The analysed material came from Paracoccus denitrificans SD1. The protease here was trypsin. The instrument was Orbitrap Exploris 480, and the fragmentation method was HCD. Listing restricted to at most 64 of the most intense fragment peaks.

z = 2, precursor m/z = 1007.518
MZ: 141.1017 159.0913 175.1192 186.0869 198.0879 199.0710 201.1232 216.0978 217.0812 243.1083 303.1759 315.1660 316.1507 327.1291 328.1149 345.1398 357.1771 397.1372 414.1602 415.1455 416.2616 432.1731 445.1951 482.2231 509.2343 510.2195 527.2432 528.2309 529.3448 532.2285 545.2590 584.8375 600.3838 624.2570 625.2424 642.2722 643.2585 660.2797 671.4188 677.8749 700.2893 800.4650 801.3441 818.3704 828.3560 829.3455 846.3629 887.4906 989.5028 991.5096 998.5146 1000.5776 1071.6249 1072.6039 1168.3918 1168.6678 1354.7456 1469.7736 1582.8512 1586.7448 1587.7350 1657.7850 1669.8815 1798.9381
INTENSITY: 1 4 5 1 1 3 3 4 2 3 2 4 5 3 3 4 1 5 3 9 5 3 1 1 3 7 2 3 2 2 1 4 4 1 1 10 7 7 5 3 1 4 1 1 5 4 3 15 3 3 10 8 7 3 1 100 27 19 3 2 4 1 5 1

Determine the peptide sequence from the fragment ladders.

The precursor ion (m/z 1007.518, charge 2+) has a neutral mass of 2013.021 Da.

Stepping through the y ions from the C-terminus, beginning from water plus a proton (19.018):
y1 175.1192: +156.1014 = R
y2 303.1759: +128.0567 = Q
y3 416.2616: +113.0857 = L/I
y4 529.3448: +113.0832 = L/I
y5 600.3838: +71.0390 = A
y6 671.4188: +71.0350 = A
y7 800.4650: +129.0462 = E
y8 887.4906: +87.0256 = S
y9 1000.5776: +113.0870 = L/I
y10 1071.6249: +71.0473 = A
y11 1168.6678: +97.0429 = P
y12 1354.7456: +186.0778 = W
y13 1469.7736: +115.0280 = D
y14 1582.8512: +113.0776 = L/I
y15 1669.8815: +87.0303 = S
y16 1798.9381: +129.0566 = E
Intact peptide (MH+) less the final y ion: 215.09 = a gap that fits N + T, or Q + S (order open)

b ladder as read from the N-terminus, with a proton (1.007) as the base:
b2 216.0978: +215.0905 = a gap that fits N + T, or Q + S (order open)
b3 345.1398: +129.0420 = E
b4 432.1731: +87.0333 = S
b5 545.2590: +113.0859 = L/I
b6 660.2797: +115.0207 = D
b7 846.3629: +186.0832 = W

These steps get as far as (215.0905 Da)ESLDWPALSEAALLQR, leaving the gaps open. Mass does not tell L from I, so L stands for either.

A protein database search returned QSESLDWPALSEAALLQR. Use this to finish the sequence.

QS weighs 215.091, for the gap of 215.0905.
Total: 2013.017 Da calculated, 2013.021 Da from the precursor.

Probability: 99%
Ions assigned: 159.0913 [immonium W], 175.1192 [y1], 198.0879 [b2-H2O], 199.0710 [b2-NH3], 201.1232 [int. SL], 216.0978 [b2], 217.0812 [int. SE], 303.1759 [y2], 316.1507 [int. SLD], 327.1291 [b3-H2O], 328.1149 [b3-NH3], 345.1398 [b3], 414.1602 [b4-H2O], 415.1455 [b4-NH3], 416.2616 [y3], 432.1731 [b4], 445.1951 [int. ESLD], 527.2432 [b5-H2O], 528.2309 [b5-NH3], 529.3448 [y4], 545.2590 [b5], 584.8375 [y11²⁺], 600.3838 [y5], 642.2722 [b6-H2O], 643.2585 [b6-NH3], 660.2797 [b6], 671.4188 [y6], 677.8749 [y12²⁺], 800.4650 [y7], 818.3704 [a7], 828.3560 [b7-H2O], 829.3455 [b7-NH3], 846.3629 [b7], 887.4906 [y8], 998.5146 [precursor-H2O²⁺], 1000.5776 [y9], 1071.6249 [y10], 1168.6678 [y11], 1354.7456 [y12], 1469.7736 [y13], 1582.8512 [y14], 1669.8815 [y15], 1798.9381 [y16]